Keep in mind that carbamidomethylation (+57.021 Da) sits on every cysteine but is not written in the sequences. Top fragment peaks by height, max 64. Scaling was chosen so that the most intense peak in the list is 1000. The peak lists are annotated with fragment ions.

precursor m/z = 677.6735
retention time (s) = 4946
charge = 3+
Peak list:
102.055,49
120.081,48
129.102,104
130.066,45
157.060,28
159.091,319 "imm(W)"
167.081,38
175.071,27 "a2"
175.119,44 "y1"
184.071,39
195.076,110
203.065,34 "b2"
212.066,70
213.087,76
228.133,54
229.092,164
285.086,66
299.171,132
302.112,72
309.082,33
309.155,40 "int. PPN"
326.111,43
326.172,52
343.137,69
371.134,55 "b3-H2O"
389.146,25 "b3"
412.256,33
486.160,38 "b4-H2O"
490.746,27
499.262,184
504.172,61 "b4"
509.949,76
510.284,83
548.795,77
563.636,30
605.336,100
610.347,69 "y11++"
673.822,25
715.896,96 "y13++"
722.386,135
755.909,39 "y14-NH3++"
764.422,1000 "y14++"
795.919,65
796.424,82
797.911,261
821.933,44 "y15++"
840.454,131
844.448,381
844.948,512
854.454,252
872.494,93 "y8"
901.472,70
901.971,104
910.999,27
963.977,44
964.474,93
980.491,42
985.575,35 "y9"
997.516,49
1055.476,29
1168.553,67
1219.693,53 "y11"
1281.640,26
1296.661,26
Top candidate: N[+0.9840]SWDPPNPHIGINVNSIR, 85%; or NNNPFSFLVPPQESQRR isolated at M+1, 10%
Another sequence also explains some of the peaks.
Modifications: deamidation on N1
Molecular formula: C89H135N27O28
Calculated mass: 2029.9970 Da
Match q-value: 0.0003
Observed mass: 2029.999 Da

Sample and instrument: Peptides were generated by digestion with trypsin. Instrument: Orbitrap Exploris 480; fragmentation: HCD.